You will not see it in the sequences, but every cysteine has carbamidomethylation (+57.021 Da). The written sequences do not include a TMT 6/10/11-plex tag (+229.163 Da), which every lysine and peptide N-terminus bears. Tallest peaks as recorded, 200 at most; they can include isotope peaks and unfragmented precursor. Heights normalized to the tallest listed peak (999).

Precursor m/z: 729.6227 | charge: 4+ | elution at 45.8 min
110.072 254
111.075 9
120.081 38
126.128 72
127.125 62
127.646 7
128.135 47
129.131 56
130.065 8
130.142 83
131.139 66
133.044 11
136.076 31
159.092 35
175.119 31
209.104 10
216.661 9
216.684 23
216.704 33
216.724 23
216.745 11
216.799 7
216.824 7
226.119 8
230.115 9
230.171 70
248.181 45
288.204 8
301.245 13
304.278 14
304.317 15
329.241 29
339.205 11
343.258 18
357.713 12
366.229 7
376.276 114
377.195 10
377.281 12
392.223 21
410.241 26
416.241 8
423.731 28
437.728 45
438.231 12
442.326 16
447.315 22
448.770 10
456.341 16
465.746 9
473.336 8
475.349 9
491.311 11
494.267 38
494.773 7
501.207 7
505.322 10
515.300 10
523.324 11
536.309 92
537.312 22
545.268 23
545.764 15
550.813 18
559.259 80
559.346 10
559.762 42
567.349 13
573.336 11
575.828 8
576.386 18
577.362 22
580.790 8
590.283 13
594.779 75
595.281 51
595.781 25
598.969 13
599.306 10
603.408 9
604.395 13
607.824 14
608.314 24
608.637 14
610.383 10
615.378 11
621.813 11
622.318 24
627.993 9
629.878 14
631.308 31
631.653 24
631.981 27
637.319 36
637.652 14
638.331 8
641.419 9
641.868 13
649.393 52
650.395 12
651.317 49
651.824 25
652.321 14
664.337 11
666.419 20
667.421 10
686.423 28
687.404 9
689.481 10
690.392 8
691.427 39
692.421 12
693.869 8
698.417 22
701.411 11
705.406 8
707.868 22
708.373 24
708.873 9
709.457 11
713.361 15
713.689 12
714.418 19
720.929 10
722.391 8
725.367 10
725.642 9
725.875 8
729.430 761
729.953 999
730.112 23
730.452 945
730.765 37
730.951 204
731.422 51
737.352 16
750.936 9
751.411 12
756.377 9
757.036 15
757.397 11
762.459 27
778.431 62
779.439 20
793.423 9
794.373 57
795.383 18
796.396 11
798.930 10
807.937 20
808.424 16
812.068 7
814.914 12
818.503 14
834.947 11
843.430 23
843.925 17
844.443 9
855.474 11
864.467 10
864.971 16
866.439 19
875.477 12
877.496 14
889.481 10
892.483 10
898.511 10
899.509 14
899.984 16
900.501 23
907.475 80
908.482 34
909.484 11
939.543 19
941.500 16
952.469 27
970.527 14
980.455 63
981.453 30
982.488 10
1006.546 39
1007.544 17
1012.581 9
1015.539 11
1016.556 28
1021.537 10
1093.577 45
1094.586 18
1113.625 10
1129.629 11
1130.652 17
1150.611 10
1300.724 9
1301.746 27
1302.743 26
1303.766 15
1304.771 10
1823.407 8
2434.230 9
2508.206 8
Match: CEAFGWHAIIVDGHSVEELCK (99%)
Modified residues: only the fixed ones
Elemental formula: C124[13C]8H201N31[15N]2O37S2
Monoisotopic mass: 2914.4512 Da
Bonds covered: 18 of 20
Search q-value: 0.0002
Protein: Transketolase (Tkt, P50137)
Position in protein: 206-226
Protein's organism: Rattus norvegicus
Neutral mass: 2914.462 Da
Annotation:
376.276 → y(1)
536.309 → y(2)
649.393 → y(3)
778.431 → y(4)
907.475 → y(5)
1006.546 → y(6)
1093.577 → y(7)
807.937 → y(12) 2+
864.467 → y(13) 2+
899.984 → y(14) 2+
590.283 → b(3)
737.352 → b(4)
794.373 → b(5)
980.455 → b(6)
559.259 → b(7) 2+
594.779 → b(8) 2+
651.317 → b(9) 2+
707.868 → b(10) 2+
757.397 → b(11) 2+
814.914 → b(12) 2+
843.430 → b(13) 2+
637.319 → b(15) 3+
713.361 → b(17) 3+
756.377 → b(18) 3+
889.481 → y(5)-H2O
798.930 → y(12)-H2O 2+
855.474 → y(13)-H2O 2+
725.367 → parent-NH3 4+
209.104 → HA internal
110.072 → Imm-H
120.081 → Imm-F
133.044 → Imm-C(cam)
159.092 → Imm-W
230.171 → whole tag
126.128 → reporter ion
127.125 → reporter ion
128.135 → reporter ion
129.131 → reporter ion
130.142 → reporter ion
131.139 → reporter ion
111.075 → Imm-H 13C
377.281 → y(1) 13C
537.312 → y(2) 13C
559.762 → b(7) 2+ 13C
595.281 → b(8) 2+ 13C
595.781 → b(8) 2+ 13C2
637.652 → b(15) 3+ 13C
650.395 → y(3) 13C
651.824 → b(9) 2+ 13C
652.321 → b(9) 2+ 13C2
708.373 → b(10) 2+ 13C
708.873 → b(10) 2+ 13C2
713.689 → b(17) 3+ 13C
779.439 → y(4) 13C
795.383 → b(5) 13C
843.925 → b(13) 2+ 13C
864.971 → y(13) 2+ 13C
908.482 → y(5) 13C
909.484 → y(5) 13C2
981.453 → b(6) 13C
1007.544 → y(6) 13C
1094.586 → y(7) 13C

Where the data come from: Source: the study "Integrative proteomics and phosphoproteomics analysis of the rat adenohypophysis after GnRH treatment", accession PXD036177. Sample organism: Rattus norvegicus. Recorded for this sample: material: adenohypophysis; multiplexed conditions: negative control and GnRH (gonadorelin) treated. The protein sample was treated with trypsin for digestion. Fragment spectra were generated by HCD and measured on Q Exactive HF.